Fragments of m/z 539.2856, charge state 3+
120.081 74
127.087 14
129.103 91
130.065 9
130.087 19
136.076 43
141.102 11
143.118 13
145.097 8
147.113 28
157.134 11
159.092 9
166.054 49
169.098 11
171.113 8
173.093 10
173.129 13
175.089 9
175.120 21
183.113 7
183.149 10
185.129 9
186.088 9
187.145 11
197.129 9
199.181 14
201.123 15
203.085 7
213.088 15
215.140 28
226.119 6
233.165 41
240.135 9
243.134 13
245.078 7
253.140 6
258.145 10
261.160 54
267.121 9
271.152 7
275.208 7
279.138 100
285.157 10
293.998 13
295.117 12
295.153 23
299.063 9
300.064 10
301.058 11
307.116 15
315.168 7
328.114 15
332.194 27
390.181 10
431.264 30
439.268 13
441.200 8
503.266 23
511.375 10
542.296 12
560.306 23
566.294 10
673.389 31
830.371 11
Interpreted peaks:
147.113 → y1 +K
332.194 → y3 +GQ
431.264 → y4 +V
560.306 → y5 +E
673.389 → y6 +I
390.181 → b3 +M[+15.9949]NK
503.266 → b4 +L
830.371 → b7 +PDD
129.103 → y1-H2O
130.087 → y1-NH3
258.145 → y2-NH3
315.168 → y3-NH3
542.296 → y5-H2O
439.268 → b4-CH4SO
243.134 → b4-H2O++
285.157 → internal VGQ
328.114 → internal PDD
441.200 → internal LPDD
Best match: M[+15.9949]NKLPDDIIEVGQK (confident)
Modifications: oxidation on M1
Elemental formula: C69H118N18O24S
Intensity explained: 32%
Backbone bonds with an ion: 8 of 13
Protein: LysM domain-containing protein (NITMOv2_2298, A0A0K2GCW8)
Neutral mass: 1614.835 Da
Order not shown by the fragments: M1-K3, P5-D7, G12-Q13

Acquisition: Organism: Nitrospira moscoviensis. Experimental condition: strain: M-1; genome: NZ_CP011801.1; material: cells; medium: NOB mineral salts medium with nitrite; setting: membrane bioreactor, steady state; extract: membrane protein fraction (DDM solubilised). Digestion enzyme: trypsin. Acquisition was done on Q Exactive.